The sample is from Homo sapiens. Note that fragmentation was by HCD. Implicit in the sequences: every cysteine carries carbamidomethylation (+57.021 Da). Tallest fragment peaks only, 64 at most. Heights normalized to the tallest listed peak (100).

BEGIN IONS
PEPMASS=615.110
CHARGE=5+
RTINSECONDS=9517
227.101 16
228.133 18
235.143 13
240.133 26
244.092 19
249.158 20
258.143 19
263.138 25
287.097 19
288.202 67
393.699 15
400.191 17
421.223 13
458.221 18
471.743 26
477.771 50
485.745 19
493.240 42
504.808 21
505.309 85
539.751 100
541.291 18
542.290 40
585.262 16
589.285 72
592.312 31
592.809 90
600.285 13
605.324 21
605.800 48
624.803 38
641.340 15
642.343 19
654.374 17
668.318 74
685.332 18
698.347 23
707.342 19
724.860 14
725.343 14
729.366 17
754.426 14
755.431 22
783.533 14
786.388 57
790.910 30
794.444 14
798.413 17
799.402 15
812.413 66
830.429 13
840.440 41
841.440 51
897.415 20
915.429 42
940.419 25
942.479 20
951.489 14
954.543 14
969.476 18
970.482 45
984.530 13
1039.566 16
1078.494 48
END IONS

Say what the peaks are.
m/z 493.24: y4
m/z 592.31: y5
m/z 729.37: y6
m/z 786.39: y7
m/z 393.70: y7++
m/z 915.43: y8
m/z 458.22: y8++
m/z 1078.49: y9
m/z 539.75: y9++
m/z 589.29: y10++
m/z 624.80: y11++
m/z 668.32: y12++
m/z 724.86: y13++
m/z 287.10: b3
m/z 585.26: b6
m/z 600.29: b11++
m/z 707.34: b13++
m/z 812.41: b15++
m/z 897.42: y8-H2O
m/z 240.13: internal SAV-H2O
m/z 258.14: internal SAV

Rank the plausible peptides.
[Carbamyl]-GADINAPDKHHITPLLSAVYEGHVSCVK
Conf.: very high

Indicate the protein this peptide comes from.
Myotrophin (MTPN, P58546), residues 58 to 85.

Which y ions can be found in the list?
y4, y5, y6, y7, y8, y9, y10, y11, y12 and y13.